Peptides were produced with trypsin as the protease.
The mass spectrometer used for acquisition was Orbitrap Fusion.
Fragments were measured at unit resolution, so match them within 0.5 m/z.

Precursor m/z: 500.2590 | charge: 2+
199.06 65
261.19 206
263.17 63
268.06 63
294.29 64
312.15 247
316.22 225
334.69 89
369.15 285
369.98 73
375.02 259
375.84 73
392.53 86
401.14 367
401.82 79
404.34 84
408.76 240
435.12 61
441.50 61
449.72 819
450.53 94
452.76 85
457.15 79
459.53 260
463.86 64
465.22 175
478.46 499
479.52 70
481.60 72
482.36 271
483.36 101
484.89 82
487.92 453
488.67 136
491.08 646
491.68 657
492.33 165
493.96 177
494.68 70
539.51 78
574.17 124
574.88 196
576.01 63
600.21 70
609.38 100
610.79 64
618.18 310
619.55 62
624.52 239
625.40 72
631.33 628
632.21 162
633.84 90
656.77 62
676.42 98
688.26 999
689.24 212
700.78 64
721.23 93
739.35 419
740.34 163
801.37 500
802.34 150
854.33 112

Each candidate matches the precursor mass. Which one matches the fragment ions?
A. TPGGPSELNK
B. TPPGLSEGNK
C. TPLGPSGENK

C
Count of matched b and y ions: 6 for A, 7 for B and 13 for C.

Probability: 0.99
What each peak is:
| m/z | ion |
|---|---|
| 199.06 | b2 |
| 261.19 | y2 |
| 294.29 | b3-H2O |
| 312.15 | b3 |
| 316.22 | y6++ |
| 369.15 | b4 |
| 369.98 | b4 isotope |
| 401.14 | y8++ |
| 449.72 | y9++ |
| 491.68 | precursor-H2O++ |
| 631.33 | y6 |
| 632.21 | y6 isotope |
| 688.26 | y7 |
| 689.24 | y7 isotope |
| 721.23 | b8-H2O |
| 739.35 | b8 |
| 740.34 | b8 isotope |
| 801.37 | y8 |
| 802.34 | y8 isotope |